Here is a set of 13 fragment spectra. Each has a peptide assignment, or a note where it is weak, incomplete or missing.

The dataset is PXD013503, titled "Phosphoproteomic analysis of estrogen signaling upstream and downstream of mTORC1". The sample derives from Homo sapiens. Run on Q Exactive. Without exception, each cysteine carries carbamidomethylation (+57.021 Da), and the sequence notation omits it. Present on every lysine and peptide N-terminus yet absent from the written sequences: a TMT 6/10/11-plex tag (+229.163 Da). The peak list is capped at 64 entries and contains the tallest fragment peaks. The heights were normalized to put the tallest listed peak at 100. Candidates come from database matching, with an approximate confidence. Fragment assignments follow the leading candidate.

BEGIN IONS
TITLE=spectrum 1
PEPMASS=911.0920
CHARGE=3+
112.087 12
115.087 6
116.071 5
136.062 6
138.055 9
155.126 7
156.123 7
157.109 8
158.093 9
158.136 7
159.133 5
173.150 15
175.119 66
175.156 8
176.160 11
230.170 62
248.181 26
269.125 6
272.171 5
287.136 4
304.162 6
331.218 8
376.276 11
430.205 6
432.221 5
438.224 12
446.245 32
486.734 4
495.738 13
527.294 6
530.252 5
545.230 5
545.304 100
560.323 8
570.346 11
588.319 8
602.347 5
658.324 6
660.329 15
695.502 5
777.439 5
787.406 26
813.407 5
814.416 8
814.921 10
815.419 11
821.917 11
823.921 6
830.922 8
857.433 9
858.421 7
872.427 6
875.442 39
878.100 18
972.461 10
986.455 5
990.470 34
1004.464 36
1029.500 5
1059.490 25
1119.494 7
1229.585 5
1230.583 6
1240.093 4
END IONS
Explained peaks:
* 175.119 = y1
* 304.162 = y2
* 432.221 = y3
* 545.304 = y4
* 660.329 = y5
* 1004.464 = y8
* 1119.494 = y9
* 787.406 = y11^2
* 331.218 = b1
* 446.245 = b2
* 602.347 = b3
* 875.442 = b6
* 438.224 = b6^2
* 990.470 = b7
* 495.738 = b7^2
* 157.109 = y1-18
* 158.093 = y1-17
* 287.136 = y2-17
* 527.294 = y4-18
* 986.455 = y8-18
* 821.917 = y12-98^2
* 857.433 = b6-18
* 858.421 = b6-17
* 972.461 = b7-18
* 486.734 = b7-18^2
* 1059.490 = b8-98
* 530.252 = b8-98^2
* 814.921 = b11-98^2
* 1229.585 = b18-98^2
* 878.100 = p-98^3
* 430.205 = int DRGT
* 560.323 = int KDS
* 570.346 = int PKD
* 112.087 = imm R-17
* 230.170 = cleaved tag
* 815.419 = b11-98^2 iso1
Likeliest peptide: TDRGTDDS(ph)PKDSQEDLQER as its M+1 isotope, probability 0.99
Elemental formula: C101[13C]8H179N30[15N]2O47P; Calculated mass: 2729.2547 Da

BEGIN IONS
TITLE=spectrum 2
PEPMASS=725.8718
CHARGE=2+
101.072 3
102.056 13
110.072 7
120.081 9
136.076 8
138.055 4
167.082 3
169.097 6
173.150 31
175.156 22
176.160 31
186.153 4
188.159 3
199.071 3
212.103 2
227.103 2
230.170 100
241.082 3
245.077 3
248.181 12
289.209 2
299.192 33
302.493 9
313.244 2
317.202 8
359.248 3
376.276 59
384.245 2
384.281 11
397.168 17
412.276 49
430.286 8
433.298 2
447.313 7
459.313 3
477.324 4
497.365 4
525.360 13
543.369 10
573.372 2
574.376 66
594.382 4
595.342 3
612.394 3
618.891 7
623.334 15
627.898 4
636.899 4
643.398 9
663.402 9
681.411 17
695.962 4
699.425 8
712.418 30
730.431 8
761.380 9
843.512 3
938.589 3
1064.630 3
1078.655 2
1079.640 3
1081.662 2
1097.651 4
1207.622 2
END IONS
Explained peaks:
* 376.276 = y1
* 477.324 = y2
* 574.376 = y3
* 397.168 = b1
* 623.334 = b3
* 359.248 = y1-17
* 459.313 = y2-18
* 643.398 = y4-98
* 730.431 = y5-98
* 843.512 = y6-98
* 412.276 = b2-98
* 525.360 = b3-98
* 612.394 = b4-98
* 595.342 = a3
* 230.170 = cleaved tag
Likeliest peptide: S(ph)LLSS(ph)PTK, probability 0.98
Elemental formula: C52[13C]8H107N11[15N]2O23P2; Calculated mass: 1449.7287 Da; Error: +0.2 ppm; Protein's organism: Homo sapiens

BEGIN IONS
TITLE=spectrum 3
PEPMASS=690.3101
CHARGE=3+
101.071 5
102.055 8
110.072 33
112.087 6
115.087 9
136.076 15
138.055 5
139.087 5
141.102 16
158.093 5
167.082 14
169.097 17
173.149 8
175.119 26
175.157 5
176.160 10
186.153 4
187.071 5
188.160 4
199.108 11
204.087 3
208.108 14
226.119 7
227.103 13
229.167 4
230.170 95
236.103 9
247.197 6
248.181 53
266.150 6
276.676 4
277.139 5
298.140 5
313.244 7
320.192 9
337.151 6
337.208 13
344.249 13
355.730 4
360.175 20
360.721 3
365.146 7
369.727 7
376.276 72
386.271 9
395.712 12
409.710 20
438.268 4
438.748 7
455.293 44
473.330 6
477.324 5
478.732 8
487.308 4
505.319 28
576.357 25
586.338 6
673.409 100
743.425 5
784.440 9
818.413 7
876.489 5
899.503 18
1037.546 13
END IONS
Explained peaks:
* 376.276 = y1
* 505.319 = y2
* 576.357 = y3
* 673.409 = y4
* 337.208 = y4^2
* 899.503 = y6
* 386.271 = b1
* 277.139 = b2^2
* 487.308 = y2-18
* 784.440 = y5-18
* 455.293 = b2-98
* 276.676 = b3-98^2
* 360.175 = b4-98^2
* 818.413 = b5-98
* 409.710 = b5-98^2
* 141.102 = int PA-28
* 169.097 = int PA
* 199.108 = int PE-28
* 227.103 = int PE
* 298.140 = int EPA
* 102.055 = imm E
* 112.087 = imm R-17
* 230.170 = cleaved tag
Likeliest peptide: RS(ph)PS(ph)VSS(ph)PEPAEK, probability 0.65; RS(ph)PS(ph)VS(ph)SPEPAEK, probability 0.20; RS(ph)PSVS(ph)S(ph)PEPAEK, probability 0.10
Localization is not certain.
Protein's organism: Homo sapiens

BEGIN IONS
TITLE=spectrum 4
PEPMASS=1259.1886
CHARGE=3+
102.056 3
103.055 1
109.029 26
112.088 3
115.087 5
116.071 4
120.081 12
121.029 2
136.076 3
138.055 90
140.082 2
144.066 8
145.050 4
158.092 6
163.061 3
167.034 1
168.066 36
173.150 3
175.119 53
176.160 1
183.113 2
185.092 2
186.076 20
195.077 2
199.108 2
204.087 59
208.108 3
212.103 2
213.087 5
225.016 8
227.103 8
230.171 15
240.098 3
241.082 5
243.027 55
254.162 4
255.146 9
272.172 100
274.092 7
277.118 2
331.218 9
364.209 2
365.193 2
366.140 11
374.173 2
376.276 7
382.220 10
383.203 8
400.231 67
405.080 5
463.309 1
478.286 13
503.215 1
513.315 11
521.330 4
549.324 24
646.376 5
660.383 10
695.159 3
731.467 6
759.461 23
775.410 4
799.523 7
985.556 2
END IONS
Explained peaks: none
Likeliest peptide: unknown

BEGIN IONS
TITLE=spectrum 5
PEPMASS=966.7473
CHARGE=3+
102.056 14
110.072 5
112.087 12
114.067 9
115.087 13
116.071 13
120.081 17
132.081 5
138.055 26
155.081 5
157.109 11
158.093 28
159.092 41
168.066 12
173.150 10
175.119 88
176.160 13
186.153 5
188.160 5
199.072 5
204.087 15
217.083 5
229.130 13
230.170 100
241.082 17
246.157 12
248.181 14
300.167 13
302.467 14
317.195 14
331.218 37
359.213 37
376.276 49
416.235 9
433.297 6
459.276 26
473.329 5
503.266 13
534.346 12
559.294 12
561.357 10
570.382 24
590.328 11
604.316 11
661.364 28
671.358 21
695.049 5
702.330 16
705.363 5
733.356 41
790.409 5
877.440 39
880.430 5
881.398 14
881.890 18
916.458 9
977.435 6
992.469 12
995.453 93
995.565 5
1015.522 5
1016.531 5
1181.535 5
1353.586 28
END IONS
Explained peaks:
* 175.119 = y1
* 246.157 = y2
* 317.195 = y3
* 590.328 = y6
* 661.364 = y7
* 790.409 = y8
* 877.440 = y9
* 992.469 = y10
* 359.213 = b1
* 416.235 = b2
* 503.266 = b3
* 604.316 = b4
* 733.356 = b5
* 880.430 = b6
* 995.453 = b7
* 1181.535 = b8
* 1353.586 = b10
* 157.109 = y1-18
* 158.093 = y1-17
* 229.130 = y2-17
* 300.167 = y3-17
* 977.435 = b7-18
* 331.218 = a1
* 705.363 = a5
* 199.072 = int SE-18
* 217.083 = int SE
* 102.056 = imm E
* 112.087 = imm R-17
* 120.081 = imm F
* 159.092 = imm W
* 230.170 = cleaved tag
Likeliest peptide: EGSTEFDWGDETS(ph)RDSEASSVAAR, probability 0.70; EGSTEFDWGDET(ph)SRDSEASSVAAR, probability 0.30
Localization is not certain.
Protein's organism: Homo sapiens

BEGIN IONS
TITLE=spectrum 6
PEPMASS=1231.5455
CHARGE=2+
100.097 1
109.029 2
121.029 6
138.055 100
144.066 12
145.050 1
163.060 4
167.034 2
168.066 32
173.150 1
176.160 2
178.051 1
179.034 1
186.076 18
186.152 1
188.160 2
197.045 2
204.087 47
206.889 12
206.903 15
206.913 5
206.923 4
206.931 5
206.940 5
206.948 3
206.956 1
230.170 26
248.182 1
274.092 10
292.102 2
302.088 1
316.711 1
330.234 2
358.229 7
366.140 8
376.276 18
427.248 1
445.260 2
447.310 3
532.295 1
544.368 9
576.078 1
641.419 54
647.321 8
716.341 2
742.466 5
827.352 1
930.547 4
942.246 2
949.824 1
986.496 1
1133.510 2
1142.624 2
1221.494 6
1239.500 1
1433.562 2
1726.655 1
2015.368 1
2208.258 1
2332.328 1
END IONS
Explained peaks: none
Likeliest peptide: not identified

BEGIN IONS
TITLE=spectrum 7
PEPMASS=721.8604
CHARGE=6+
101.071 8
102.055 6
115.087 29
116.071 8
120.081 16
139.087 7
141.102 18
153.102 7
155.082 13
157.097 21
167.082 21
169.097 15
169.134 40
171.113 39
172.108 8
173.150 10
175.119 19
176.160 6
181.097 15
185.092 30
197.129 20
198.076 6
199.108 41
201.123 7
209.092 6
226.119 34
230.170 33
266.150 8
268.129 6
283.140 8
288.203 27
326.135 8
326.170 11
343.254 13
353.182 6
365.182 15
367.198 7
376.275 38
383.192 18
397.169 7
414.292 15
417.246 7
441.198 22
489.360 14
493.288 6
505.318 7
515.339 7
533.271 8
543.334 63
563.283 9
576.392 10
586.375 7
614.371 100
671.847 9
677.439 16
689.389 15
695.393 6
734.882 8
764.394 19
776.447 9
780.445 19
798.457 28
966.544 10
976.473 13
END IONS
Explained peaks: none
Likeliest peptide: no reliable match

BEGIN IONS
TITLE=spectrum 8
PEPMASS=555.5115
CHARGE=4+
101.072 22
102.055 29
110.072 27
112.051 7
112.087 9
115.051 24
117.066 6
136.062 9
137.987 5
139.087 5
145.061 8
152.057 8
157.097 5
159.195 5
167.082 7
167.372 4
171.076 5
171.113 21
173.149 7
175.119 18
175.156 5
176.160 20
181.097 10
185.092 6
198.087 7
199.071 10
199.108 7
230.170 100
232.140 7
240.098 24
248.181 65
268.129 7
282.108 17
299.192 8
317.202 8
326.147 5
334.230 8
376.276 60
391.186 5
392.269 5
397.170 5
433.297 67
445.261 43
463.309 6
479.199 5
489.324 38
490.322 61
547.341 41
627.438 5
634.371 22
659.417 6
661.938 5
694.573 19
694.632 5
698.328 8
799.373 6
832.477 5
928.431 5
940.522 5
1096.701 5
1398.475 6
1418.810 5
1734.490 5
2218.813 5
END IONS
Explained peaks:
* 376.276 = y1
* 433.297 = y2
* 490.322 = y3
* 547.341 = y4
* 634.371 = y5
* 832.477 = y7
* 317.202 = b1
* 445.261 = b2
* 101.072 = imm Q
* 102.055 = imm E
* 230.170 = cleaved tag
Likeliest peptide: SQSS(ph)DTEQQSPTSGGGK, probability 0.30; SQS(ph)SDTEQQSPTSGGGK, probability 0.30; SQSSDTEQQS(ph)PTSGGGK, probability 0.20; SQSSDT(ph)EQQSPTSGGGK, probability 0.20
Localization is not certain.
Protein's organism: Homo sapiens

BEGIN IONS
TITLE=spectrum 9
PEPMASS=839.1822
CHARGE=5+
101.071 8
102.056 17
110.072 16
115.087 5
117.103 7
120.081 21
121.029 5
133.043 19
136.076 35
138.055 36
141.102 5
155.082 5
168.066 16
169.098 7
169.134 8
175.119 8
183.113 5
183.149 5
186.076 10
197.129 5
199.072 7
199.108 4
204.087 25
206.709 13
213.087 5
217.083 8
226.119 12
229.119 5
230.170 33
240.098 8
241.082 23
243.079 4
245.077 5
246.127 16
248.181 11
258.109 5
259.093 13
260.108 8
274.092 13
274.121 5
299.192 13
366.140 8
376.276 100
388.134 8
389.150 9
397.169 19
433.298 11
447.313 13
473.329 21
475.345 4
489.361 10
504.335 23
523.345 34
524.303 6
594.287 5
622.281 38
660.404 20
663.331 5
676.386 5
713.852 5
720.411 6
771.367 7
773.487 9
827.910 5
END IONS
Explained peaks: none
Likeliest peptide: no peptide assigned

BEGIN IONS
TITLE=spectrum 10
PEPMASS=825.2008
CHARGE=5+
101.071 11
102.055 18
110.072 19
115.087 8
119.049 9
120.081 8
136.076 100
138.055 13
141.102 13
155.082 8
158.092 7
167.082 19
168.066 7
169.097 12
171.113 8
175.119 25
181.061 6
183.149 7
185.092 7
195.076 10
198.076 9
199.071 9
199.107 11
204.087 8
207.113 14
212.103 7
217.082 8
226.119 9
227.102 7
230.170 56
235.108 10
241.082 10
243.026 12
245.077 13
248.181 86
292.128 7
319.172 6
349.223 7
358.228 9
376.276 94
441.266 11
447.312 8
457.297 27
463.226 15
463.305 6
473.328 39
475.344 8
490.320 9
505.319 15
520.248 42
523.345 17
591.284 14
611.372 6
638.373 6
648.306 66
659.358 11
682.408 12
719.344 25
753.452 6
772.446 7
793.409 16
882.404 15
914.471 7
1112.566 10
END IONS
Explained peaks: none
Likeliest peptide: no reliable match

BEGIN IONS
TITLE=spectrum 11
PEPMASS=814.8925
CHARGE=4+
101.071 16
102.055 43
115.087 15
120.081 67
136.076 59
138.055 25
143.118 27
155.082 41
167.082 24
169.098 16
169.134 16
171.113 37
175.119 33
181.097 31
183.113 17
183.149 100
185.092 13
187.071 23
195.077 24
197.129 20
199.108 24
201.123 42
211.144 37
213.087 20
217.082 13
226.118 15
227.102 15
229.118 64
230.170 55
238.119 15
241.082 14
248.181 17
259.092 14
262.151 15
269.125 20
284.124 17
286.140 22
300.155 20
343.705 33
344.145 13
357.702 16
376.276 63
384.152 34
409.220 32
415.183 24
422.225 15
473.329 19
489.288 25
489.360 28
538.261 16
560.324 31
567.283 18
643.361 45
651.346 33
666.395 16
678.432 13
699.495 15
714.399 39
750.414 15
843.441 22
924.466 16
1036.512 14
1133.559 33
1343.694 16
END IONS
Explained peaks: none
Likeliest peptide: unidentified

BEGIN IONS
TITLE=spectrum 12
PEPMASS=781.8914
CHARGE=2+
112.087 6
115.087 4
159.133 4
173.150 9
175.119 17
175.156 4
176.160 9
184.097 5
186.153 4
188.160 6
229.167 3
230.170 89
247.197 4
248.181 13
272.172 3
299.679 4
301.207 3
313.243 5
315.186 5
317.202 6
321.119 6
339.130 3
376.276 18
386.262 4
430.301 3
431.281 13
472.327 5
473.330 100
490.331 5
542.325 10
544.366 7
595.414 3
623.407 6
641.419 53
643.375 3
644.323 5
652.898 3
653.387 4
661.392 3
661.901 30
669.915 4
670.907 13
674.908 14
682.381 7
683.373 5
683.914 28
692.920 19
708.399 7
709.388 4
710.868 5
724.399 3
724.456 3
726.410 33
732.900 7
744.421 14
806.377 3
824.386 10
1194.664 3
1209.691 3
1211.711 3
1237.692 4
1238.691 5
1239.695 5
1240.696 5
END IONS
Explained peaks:
* 376.276 = y1
* 473.330 = y2
* 544.366 = y3
* 641.419 = y4
* 317.202 = b1
* 623.407 = y4-18
* 724.456 = y5-98
* 542.325 = b3-98
* 643.375 = b4-98
* 824.386 = b5-98
* 732.900 = p-98^2
* 112.087 = imm R-17
* 230.170 = cleaved tag
Likeliest peptide: SRS(ph)TT(ph)PAPK, probability 0.75; SRST(ph)T(ph)PAPK, probability 0.15; S(ph)RSTT(ph)PAPK, probability 0.05
Localization is not certain.
Protein's organism: Homo sapiens

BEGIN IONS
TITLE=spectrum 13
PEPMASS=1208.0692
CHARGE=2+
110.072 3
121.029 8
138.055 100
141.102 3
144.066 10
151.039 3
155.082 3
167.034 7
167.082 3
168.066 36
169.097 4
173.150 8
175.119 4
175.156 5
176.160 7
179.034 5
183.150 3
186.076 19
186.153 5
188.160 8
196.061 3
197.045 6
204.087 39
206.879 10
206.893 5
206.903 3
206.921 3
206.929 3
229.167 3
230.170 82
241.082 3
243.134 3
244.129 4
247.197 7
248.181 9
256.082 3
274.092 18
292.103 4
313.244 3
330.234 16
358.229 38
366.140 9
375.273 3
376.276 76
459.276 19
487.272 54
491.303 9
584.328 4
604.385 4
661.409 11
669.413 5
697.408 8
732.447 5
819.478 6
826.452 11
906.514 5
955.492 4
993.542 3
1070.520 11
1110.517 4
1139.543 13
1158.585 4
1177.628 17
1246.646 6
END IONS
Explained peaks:
* 376.276 = y1
* 491.303 = y2
* 604.385 = y3
* 661.409 = y4
* 732.447 = y5
* 819.478 = y6
* 906.514 = y7
* 993.542 = y8
* 1177.628 = y10
* 358.229 = b1
* 487.272 = b2
* 584.328 = b3
* 697.408 = b4
* 826.452 = b5
* 955.492 = b6
* 1070.520 = b7
* 1246.646 = y11-98
* 1139.543 = b8-98
* 330.234 = a1
* 459.276 = a2
* 669.413 = a4
* 1158.585 = p-98^2
* 243.134 = int LE
* 230.170 = cleaved tag
Likeliest peptide: QEPLEEDS(ph)PSSSSAGLDK as its M+1 isotope, probability 0.99
Elemental formula: C92[13C]8H163N22[15N]2O42P; Calculated mass: 2413.1303 Da; Protein's organism: Homo sapiens